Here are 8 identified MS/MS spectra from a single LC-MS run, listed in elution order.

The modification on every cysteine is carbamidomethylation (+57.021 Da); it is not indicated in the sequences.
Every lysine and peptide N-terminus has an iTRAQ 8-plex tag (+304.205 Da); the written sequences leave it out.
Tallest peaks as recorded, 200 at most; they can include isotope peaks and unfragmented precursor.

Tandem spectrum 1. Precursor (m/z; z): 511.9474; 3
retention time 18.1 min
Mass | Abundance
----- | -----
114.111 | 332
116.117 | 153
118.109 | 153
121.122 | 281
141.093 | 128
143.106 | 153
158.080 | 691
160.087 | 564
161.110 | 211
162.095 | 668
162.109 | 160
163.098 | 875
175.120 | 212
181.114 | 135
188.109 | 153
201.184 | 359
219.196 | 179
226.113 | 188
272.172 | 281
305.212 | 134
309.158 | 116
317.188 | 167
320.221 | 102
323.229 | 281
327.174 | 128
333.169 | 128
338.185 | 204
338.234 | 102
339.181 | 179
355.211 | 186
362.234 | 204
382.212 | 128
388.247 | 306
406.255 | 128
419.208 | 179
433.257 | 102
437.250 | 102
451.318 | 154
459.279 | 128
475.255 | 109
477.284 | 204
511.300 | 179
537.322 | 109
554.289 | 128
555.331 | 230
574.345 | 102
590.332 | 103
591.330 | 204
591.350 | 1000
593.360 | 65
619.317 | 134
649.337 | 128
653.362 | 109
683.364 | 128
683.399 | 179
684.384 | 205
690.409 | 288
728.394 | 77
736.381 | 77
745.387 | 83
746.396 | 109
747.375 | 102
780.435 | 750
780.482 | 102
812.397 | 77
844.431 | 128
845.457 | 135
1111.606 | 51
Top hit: TANVPQTVPM(ox)R (99%)
Identified fragments: 175.120 y1, 419.208 y3, 619.317 y5, 747.375 y6, 844.431 y7, 406.255 b1, 591.350 b3, 690.409 b4, 780.435 y7-CH4SO, 459.279 b2-H2O, 305.212 cleaved tag, 114.111 reporter, 116.117 reporter, 118.109 reporter, 121.122 reporter

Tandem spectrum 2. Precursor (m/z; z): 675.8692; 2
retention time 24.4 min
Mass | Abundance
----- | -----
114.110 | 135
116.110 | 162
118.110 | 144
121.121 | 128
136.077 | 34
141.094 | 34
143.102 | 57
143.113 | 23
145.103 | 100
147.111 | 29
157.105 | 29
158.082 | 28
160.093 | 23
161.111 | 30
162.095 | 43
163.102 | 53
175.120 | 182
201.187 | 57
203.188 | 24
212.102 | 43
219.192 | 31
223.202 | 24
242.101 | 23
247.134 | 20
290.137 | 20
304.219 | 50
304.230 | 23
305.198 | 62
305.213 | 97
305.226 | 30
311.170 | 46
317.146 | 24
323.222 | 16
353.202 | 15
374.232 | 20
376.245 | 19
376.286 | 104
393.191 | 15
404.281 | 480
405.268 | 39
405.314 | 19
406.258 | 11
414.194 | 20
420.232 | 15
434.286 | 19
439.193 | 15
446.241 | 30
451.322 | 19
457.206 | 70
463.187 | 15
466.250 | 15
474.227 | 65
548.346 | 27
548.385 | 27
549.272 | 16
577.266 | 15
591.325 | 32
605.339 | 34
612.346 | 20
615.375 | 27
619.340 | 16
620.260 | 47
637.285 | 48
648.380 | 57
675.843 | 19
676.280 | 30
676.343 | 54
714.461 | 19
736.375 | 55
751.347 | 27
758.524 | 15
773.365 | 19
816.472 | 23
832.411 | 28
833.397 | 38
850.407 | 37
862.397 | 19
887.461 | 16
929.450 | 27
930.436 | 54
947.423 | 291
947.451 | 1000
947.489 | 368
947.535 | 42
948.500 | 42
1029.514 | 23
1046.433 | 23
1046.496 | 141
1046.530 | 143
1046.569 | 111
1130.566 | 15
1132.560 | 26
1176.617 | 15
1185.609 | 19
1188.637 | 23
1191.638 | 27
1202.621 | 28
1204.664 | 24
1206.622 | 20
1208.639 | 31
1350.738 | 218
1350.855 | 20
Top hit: VPNVYPSDR (99%)
Identified fragments: 175.120 y1, 474.227 y4, 637.285 y5, 736.375 y6, 850.407 y7, 947.451 y8, 404.281 b1, 615.375 b3, 1176.617 b8, 457.206 y4-NH3, 620.260 y5-NH3, 832.411 y7-H2O, 929.450 y8-H2O, 930.436 y8-NH3, 376.286 a1, 212.102 int PN, 311.170 int PNV, 136.077 imm(Y), 305.213 cleaved tag, 114.110 reporter, 116.110 reporter, 118.110 reporter, 121.121 reporter

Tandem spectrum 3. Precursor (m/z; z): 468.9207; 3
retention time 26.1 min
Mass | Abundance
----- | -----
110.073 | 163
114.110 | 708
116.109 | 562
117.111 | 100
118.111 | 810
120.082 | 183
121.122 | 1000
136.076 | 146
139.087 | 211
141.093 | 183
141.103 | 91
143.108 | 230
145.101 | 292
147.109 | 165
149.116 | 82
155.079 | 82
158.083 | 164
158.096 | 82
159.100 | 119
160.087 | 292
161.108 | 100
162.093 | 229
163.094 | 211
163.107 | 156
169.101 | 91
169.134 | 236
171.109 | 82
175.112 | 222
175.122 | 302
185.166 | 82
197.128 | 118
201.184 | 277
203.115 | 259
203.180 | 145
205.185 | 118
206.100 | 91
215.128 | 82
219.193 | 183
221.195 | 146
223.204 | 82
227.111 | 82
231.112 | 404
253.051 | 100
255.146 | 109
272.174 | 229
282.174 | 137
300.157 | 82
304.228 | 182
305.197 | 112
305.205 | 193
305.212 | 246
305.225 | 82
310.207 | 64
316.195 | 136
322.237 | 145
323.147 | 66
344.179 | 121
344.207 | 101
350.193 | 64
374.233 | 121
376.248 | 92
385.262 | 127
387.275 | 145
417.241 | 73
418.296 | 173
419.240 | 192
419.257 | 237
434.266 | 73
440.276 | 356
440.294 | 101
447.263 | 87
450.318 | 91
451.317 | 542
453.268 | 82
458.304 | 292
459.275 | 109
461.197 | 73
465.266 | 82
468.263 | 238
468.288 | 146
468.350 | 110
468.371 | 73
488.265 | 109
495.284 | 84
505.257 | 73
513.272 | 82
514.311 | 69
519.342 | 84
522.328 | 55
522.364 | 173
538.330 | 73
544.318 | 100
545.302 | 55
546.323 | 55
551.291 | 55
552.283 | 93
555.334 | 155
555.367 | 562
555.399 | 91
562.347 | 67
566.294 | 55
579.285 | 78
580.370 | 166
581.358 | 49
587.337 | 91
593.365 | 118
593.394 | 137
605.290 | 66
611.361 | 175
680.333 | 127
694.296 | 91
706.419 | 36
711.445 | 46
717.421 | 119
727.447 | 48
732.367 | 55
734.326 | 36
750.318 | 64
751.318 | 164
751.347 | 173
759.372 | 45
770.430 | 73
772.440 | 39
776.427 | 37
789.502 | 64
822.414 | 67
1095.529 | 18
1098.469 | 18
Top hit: NCDGVPALVR (90%)
Identified fragments: 175.122 y1, 387.275 y3, 458.304 y4, 555.367 y5, 711.445 y7, 419.257 b1, 579.285 b2, 751.347 b4, 158.096 y1-NH3, 538.330 y5-NH3, 734.326 b4-NH3, 551.291 a2, 114.110 reporter, 116.109 reporter, 117.111 reporter, 118.111 reporter, 121.122 reporter

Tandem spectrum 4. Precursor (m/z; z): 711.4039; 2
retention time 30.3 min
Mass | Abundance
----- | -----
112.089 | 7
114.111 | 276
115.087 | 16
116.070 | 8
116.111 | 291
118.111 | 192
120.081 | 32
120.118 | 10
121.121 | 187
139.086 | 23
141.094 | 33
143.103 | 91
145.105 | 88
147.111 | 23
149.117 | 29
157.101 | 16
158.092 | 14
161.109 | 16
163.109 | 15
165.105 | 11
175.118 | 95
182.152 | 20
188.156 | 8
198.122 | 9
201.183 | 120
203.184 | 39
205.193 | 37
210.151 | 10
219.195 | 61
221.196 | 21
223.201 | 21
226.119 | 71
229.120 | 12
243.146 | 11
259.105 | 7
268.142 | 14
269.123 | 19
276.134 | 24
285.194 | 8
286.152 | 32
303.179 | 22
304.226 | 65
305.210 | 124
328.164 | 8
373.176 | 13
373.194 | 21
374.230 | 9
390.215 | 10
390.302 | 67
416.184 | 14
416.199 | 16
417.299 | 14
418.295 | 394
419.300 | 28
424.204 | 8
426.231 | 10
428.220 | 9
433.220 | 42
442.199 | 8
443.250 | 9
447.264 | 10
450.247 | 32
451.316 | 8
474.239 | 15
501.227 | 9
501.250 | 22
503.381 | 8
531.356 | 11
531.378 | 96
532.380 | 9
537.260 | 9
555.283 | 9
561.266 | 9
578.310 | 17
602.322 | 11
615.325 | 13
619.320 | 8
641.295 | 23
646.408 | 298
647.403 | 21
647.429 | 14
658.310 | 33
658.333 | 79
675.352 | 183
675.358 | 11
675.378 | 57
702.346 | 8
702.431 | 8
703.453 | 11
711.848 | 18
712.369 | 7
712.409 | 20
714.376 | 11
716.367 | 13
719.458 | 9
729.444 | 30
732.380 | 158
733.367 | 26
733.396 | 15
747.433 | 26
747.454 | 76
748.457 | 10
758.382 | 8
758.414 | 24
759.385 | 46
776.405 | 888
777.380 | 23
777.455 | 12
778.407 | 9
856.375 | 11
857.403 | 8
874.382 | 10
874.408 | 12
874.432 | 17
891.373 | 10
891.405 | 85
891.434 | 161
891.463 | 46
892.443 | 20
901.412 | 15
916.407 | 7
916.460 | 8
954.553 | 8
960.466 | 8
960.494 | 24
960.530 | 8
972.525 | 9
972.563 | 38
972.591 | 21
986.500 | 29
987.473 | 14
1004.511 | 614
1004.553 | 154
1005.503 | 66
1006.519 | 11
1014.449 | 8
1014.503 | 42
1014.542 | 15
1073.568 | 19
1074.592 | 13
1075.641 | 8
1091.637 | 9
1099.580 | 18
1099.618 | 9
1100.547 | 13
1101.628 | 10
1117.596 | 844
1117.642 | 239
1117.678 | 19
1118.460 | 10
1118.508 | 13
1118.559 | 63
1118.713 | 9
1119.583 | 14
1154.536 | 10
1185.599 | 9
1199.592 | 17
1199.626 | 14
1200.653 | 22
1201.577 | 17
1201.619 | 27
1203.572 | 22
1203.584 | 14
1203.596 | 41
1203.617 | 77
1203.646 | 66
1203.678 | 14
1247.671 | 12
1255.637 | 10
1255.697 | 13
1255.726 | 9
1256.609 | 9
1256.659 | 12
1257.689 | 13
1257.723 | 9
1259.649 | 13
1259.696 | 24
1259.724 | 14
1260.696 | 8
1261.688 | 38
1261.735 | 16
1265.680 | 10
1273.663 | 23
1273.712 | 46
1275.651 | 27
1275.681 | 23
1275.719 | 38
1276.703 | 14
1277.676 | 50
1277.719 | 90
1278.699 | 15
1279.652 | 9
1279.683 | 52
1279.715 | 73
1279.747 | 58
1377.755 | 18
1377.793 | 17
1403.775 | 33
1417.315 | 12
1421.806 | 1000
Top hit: IIDTPQFQR (99%)
Identified fragments: 175.118 y1, 303.179 y2, 450.247 y3, 578.310 y4, 675.352 y5, 776.405 y6, 891.434 y7, 1004.511 y8, 418.295 b1, 531.378 b2, 646.408 b3, 747.454 b4, 972.563 b6, 1247.671 b8, 158.092 y1-NH3, 286.152 y2-NH3, 433.220 y3-NH3, 658.333 y5-NH3, 758.382 y6-H2O, 759.385 y6-NH3, 874.408 y7-NH3, 986.500 y8-H2O, 987.473 y8-NH3, 729.444 b4-H2O, 954.553 b6-H2O, 1101.628 b7-H2O, 390.302 a1, 503.381 a2, 719.458 a4, 1421.806 precursor, 305.210 cleaved tag, 114.111 reporter, 116.111 reporter, 118.111 reporter, 120.118 reporter, 121.121 reporter, 419.300 b1 iso1, 532.380 b2 iso1, 748.457 b4 iso1, 892.443 y7 iso1

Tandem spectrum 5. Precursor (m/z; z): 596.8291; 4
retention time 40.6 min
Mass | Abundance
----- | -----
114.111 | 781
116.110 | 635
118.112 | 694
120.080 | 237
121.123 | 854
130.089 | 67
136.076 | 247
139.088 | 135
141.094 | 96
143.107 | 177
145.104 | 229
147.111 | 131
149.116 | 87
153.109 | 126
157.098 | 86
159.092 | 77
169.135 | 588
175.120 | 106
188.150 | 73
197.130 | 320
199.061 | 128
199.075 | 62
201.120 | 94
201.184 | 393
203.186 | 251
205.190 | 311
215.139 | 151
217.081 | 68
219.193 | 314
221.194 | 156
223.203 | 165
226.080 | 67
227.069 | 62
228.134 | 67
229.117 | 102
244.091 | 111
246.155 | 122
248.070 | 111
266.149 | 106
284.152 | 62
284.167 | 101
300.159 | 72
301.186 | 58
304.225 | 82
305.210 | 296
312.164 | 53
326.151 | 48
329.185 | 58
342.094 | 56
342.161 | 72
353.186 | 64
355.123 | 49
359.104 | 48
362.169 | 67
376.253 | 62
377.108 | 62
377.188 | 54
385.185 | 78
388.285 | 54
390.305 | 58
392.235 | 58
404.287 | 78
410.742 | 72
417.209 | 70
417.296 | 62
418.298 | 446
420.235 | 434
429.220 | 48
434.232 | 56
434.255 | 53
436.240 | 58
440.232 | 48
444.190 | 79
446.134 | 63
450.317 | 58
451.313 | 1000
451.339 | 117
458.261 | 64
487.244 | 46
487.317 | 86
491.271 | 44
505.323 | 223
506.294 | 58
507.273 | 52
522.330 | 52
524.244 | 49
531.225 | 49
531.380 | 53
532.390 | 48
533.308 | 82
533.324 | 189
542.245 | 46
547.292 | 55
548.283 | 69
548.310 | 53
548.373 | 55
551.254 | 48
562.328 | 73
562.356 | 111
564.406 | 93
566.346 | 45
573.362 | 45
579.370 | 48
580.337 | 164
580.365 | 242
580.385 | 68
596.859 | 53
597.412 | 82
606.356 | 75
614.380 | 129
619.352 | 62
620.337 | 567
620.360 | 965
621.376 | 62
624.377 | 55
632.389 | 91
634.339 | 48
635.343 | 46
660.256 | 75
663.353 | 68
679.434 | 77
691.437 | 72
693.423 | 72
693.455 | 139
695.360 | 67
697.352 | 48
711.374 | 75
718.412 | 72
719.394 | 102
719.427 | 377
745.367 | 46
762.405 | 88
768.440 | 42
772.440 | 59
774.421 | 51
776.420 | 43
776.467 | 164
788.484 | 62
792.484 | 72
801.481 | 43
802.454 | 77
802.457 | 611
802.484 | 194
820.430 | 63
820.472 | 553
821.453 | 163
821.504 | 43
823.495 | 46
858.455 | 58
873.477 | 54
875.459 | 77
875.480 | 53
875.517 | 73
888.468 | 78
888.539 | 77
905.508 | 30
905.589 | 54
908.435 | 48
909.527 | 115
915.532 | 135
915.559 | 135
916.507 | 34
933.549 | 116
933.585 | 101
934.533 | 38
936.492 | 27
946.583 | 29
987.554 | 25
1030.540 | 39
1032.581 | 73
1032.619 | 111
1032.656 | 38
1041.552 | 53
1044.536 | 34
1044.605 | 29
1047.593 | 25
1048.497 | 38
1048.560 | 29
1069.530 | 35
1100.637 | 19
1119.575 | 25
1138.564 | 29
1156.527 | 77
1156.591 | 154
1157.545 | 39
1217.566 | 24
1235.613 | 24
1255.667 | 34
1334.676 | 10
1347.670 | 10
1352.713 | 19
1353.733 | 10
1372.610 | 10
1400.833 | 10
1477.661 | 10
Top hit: LSDVTLVPVSCSELEK (99%)
Identified fragments: 451.313 y1, 580.365 y2, 693.455 y3, 909.527 y5, 1156.591 y7, 1255.667 y8, 1352.713 y9, 418.298 b1, 505.323 b2, 620.360 b3, 719.427 b4, 820.472 b5, 933.549 b6, 1032.619 b7, 562.356 y2-H2O, 1138.564 y7-H2O, 1334.676 y9-H2O, 774.421 y11-NH3^2, 487.317 b2-H2O, 802.457 b5-H2O, 915.532 b6-H2O, 390.305 a1, 691.437 a4, 792.484 a5, 444.190 int PVSC, 531.225 int PVSCS, 114.111 reporter, 116.110 reporter, 118.112 reporter, 121.123 reporter

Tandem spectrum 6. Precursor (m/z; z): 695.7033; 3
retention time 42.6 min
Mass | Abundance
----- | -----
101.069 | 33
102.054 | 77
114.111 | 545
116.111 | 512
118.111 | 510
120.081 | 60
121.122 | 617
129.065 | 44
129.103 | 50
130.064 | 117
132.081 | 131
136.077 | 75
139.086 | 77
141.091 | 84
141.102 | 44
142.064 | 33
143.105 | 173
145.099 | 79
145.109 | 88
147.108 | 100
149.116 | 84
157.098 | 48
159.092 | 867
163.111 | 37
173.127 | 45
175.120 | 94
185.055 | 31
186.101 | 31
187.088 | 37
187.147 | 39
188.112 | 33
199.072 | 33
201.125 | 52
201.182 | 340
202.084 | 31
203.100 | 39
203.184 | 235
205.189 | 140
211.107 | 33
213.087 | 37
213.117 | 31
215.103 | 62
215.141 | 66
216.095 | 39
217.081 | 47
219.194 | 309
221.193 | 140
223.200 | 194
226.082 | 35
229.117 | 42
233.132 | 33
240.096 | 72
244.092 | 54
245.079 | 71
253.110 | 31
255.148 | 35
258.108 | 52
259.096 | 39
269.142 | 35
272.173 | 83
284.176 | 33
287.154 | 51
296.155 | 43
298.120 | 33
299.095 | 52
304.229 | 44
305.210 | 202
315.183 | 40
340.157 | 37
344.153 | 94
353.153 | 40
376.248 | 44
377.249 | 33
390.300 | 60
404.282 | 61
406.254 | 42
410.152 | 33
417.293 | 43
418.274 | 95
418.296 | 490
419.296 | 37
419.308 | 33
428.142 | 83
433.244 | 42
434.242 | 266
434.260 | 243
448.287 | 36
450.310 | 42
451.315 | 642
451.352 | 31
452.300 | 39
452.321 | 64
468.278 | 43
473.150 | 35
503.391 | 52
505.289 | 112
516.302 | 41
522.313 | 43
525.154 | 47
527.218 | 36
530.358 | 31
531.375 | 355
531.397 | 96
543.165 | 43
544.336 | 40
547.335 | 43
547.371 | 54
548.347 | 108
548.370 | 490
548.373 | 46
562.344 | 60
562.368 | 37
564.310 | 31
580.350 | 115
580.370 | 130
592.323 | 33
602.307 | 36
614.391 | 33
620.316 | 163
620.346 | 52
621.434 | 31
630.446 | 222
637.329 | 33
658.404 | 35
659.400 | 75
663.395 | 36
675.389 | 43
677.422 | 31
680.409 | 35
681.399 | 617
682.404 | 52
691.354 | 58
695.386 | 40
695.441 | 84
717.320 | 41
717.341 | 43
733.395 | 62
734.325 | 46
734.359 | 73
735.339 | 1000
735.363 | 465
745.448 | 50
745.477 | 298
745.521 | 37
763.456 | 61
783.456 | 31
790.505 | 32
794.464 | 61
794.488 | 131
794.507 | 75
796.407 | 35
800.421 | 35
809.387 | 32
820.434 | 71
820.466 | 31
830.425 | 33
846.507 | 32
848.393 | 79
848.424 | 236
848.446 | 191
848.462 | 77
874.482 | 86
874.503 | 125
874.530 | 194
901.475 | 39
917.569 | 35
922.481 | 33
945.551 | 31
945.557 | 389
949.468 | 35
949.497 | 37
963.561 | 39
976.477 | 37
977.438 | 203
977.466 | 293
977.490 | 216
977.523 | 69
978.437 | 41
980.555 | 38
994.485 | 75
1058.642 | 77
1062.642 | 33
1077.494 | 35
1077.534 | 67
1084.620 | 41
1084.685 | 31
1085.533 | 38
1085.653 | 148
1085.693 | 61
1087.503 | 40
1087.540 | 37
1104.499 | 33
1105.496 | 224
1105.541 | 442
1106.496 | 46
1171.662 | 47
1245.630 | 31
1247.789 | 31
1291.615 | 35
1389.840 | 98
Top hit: EADDLEQWITEK (99%)
Identified fragments: 451.315 y1, 580.350 y2, 681.399 y3, 794.488 y4, 980.555 y5, 733.395 y9^2, 434.260 b1, 505.289 b2, 620.316 b3, 735.339 b4, 848.424 b5, 977.466 b6, 1105.541 b7, 1291.615 b8, 562.344 y2-H2O, 663.395 y3-H2O, 602.307 b3-H2O, 717.341 b4-H2O, 830.425 b5-H2O, 1087.503 b7-H2O, 406.254 a1, 592.323 a3, 820.434 a5, 949.468 a6, 1077.534 a7, 101.069 imm(Q), 102.054 imm(E), 159.092 imm(W), 305.210 cleaved tag, 114.111 reporter, 116.111 reporter, 118.111 reporter, 121.122 reporter, 452.321 y1 iso1, 682.404 y3 iso1

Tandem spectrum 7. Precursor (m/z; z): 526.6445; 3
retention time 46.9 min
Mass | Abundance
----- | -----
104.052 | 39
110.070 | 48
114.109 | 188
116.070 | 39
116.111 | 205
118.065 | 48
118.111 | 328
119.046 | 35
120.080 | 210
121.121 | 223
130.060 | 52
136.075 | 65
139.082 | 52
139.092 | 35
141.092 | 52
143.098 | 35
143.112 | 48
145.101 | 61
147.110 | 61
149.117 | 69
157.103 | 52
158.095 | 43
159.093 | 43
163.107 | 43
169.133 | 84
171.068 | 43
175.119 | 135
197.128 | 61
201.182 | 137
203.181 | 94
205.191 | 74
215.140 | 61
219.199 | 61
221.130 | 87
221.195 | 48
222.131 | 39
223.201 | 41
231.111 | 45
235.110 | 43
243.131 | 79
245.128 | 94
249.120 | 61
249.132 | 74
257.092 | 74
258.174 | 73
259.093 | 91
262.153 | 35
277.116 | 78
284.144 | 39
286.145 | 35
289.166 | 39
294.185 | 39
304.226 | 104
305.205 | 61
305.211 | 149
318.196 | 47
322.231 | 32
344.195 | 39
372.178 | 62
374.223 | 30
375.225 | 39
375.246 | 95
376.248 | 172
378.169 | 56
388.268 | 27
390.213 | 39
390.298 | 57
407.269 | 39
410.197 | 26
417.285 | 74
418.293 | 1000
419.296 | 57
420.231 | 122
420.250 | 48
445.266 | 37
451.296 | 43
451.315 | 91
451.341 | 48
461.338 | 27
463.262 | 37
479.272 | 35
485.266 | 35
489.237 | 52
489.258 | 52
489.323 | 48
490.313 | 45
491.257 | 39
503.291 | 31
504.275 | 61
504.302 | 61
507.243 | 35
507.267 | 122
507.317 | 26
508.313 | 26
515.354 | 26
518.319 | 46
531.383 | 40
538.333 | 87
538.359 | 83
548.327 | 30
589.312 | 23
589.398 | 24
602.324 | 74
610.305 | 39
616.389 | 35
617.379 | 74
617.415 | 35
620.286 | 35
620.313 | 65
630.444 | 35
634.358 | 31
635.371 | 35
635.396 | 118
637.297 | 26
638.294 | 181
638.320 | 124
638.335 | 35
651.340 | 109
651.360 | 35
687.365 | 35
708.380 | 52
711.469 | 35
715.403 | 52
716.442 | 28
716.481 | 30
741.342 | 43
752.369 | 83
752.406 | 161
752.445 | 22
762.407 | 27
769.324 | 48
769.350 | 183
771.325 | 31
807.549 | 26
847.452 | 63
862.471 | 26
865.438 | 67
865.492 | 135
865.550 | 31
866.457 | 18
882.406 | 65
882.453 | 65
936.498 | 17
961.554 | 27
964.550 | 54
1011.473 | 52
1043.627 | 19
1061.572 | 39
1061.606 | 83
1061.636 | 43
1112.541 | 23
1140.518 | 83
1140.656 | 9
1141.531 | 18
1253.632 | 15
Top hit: AIQVFLLAENR (90%)
Identified fragments: 175.119 y1, 289.166 y2, 489.237 y4, 245.128 y4^2, 602.324 y5, 715.403 y6, 862.471 y7, 961.554 y8, 376.248 b1, 489.323 b2, 617.379 b3, 158.095 y1-NH3, 461.338 a2, 589.398 a3, 305.211 cleaved tag, 114.109 reporter, 116.111 reporter, 118.111 reporter, 121.121 reporter

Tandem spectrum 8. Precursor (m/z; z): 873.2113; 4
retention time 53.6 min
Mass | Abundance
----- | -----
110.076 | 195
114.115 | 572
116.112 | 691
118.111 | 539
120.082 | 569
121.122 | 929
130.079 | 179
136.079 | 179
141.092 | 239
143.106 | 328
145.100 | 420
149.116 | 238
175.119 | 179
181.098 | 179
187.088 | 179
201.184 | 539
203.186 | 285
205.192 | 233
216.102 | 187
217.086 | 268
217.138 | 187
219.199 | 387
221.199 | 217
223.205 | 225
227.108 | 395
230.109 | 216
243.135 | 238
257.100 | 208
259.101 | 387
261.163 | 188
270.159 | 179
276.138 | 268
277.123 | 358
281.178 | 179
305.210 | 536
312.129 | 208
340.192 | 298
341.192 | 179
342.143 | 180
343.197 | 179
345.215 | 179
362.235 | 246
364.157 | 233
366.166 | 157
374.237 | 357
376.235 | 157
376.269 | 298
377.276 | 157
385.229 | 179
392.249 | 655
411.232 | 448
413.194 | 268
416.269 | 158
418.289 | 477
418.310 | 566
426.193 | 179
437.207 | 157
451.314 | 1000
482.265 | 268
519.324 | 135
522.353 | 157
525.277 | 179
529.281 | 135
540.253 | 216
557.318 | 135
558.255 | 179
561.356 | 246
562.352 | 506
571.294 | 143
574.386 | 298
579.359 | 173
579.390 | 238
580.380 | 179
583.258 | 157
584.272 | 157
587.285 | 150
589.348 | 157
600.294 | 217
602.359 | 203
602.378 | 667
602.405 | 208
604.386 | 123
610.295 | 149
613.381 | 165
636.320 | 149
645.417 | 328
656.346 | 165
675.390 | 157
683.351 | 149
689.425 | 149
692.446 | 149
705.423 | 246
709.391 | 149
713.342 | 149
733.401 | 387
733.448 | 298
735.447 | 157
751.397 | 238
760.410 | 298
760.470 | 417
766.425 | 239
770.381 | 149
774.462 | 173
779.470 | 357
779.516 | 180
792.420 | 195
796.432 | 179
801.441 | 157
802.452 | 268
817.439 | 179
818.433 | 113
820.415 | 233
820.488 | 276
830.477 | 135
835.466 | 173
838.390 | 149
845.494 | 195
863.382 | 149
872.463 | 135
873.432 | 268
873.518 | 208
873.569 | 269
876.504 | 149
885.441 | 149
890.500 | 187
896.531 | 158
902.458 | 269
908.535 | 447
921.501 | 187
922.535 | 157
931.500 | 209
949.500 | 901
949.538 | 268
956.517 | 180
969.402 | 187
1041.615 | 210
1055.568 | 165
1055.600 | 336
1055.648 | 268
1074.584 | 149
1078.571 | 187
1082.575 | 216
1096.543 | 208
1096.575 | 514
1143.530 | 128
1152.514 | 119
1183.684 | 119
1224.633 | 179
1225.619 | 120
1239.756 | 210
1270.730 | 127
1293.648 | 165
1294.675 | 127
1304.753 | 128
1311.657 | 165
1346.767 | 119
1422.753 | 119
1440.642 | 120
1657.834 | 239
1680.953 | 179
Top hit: SPLMSEFQSQISSNPELAAIFESIQK (90%)
Identified fragments: 451.314 y1, 908.535 y5, 1055.600 y6, 392.249 b1, 602.378 b3, 949.500 b6, 1096.575 b7, 1224.633 b8, 1311.657 b9, 562.352 y2-NH3, 802.452 b5-H2O, 931.500 b6-H2O, 1078.571 b7-H2O, 1293.648 b9-H2O, 574.386 a3, 921.501 a6, 482.265 int PELAA, 114.115 reporter, 116.112 reporter, 118.111 reporter, 121.122 reporter

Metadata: This one is from Felis catus. Proteins were cut into peptides with trypsin. Instrument = TripleTOF 5600.